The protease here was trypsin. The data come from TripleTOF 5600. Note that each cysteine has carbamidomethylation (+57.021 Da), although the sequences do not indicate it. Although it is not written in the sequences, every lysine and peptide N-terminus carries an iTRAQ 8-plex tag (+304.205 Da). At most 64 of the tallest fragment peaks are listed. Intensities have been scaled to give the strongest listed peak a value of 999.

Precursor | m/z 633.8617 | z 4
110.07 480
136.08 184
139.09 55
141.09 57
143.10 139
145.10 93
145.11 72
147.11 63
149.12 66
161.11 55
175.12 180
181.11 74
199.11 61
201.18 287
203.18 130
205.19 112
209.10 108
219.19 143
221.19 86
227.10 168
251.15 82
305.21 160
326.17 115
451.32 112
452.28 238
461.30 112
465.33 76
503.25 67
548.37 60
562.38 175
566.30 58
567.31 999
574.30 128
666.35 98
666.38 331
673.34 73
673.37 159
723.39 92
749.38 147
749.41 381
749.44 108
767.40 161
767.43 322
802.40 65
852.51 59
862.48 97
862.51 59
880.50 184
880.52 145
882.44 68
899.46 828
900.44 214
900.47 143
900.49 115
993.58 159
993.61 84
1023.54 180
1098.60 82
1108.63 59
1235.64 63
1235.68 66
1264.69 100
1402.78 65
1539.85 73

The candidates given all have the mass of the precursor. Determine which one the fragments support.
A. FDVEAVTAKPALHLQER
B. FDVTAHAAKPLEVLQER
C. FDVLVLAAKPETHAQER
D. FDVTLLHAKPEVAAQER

The answer is D. Matches (b and y ions) = 4 for A, 6 for B, 5 for C and 14 for D.

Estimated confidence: 0.99
Annotated peaks:
mz,ion
175.12,y1
503.25,y4
574.30,y5
673.37,y6
802.40,y7
899.46,y8
1402.78,y10
1539.85,y11
452.28,b1
567.31,b2
666.38,b3
767.43,b4
880.50,b5
993.58,b6
882.44,y8-NH3
749.41,b4-H2O
862.48,b5-H2O
852.51,a5
181.11,internal HA-CO
199.11,internal PE-CO
209.10,internal HA
227.10,internal PE
251.15,internal LH
326.17,internal PEV
110.07,Imm-H
305.21,cleaved tag